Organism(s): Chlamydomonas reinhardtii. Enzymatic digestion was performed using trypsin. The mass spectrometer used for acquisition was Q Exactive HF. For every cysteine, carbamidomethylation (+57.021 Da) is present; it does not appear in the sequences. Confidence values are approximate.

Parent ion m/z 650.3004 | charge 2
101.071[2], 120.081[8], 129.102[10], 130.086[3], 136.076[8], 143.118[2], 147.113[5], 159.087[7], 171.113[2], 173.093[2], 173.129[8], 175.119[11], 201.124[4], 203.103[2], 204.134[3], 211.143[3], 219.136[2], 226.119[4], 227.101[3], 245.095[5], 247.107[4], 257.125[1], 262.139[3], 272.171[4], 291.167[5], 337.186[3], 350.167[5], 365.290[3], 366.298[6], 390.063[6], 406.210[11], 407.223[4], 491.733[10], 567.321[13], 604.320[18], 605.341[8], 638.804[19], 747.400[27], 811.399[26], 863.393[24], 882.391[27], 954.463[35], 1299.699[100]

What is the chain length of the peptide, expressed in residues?
A total of 11 residues.

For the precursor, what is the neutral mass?
1298.586 Da, i.e. (m/z − 1.00728) × 2.

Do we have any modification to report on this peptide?
Yes. On the peptide: cyclisation to pyroglutamate on the N-terminus and oxidation on M6.

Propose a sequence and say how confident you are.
{"[Gln->pyro-Glu]-QYVDPM[Oxidation]IYSGK": "almost certain, 99%"}

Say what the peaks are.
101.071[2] [immonium Q], 120.081[8] [none], 129.102[10] [y1-H2O+], 130.086[3] [y1-NH3+], 136.076[8] [immonium Y], 143.118[2] [none], 147.113[5] [y1+], 159.087[7] [none], 171.113[2] [none], 173.093[2] [none], 173.129[8] [none], 175.119[11] [none], 201.124[4] [none], 203.103[2] [none], 204.134[3] [y2+], 211.143[3] [none], 219.136[2] [none], 226.119[4] [none], 227.101[3] [none], 245.095[5] [none], 247.107[4] [a2+], 257.125[1] [none], 262.139[3] [none], 272.171[4] [none], 291.167[5] [y3+], 337.186[3] [none], 350.167[5] [none], 365.290[3] [none], 366.298[6] [none], 390.063[6] [none], 406.210[11] [y7++], 407.223[4] [none], 491.733[10] [none], 567.321[13] [y5+], 604.320[18] [none], 605.341[8] [none], 638.804[19] [none], 747.400[27] [y7-CH4SO+], 811.399[26] [y7+], 863.393[24] [none], 882.391[27] [none], 954.463[35] [none], 1299.699[100] [none]

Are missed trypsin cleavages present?
None present.

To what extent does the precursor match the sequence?
Against the calculated m/z of 650.2999, the error is +0.7 ppm.